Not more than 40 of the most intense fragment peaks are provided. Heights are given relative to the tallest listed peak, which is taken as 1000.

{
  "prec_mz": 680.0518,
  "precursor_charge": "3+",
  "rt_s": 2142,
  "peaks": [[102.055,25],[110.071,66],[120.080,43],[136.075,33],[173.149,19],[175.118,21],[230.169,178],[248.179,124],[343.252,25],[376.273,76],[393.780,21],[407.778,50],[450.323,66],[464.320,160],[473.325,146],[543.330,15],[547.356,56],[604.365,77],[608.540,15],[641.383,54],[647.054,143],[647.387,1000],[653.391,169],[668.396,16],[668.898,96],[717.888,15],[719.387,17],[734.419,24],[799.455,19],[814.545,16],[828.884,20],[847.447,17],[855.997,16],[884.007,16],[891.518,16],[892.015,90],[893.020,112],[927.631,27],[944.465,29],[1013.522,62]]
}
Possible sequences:
1) [+229.1629]-LNK[+229.1629]LPS[+79.9663]QDMPK[+229.1629] [0.99]
Molecular formula: C79[13C]12H156N18[15N]3O26PS | Precursor error: +1.6 ppm | Bond coverage: 8 of 10 | Protein: Uncharacterized protein LOC791186 (zgc:158258, A0A8M1ND22) | Position in protein: 96-106 | Species: Danio rerio | Residues the ladder does not order: N2-K3, P5-S6
Explained peaks:
  647.387 prec-H3PO4^3
  230.169 cleaved tag
  464.320 b4^2
  473.325 y2
  668.898 b8-H3PO4^2
  604.365 y3
  376.273 y1
  1013.522 y7-H3PO4
  547.356 b6-H3PO4^2
  407.778 b3^2
  927.631 b4
  343.252 b1
  734.419 b9-H3PO4^2
  799.455 y10-H3PO4^2
  847.447 y5
  719.387 y4
  814.545 b3
  717.888 b8^2

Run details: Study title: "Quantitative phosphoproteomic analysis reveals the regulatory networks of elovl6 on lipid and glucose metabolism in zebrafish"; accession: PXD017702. organism=Danio rerio. Sample conditions: material: liver; extract: IMAC phosphopeptide enrichment; tmt mix: wild type and elovl6 knockout livers. Proteins were cut into peptides with trypsin. Fragmentation: HCD; instrument: Q Exactive Plus.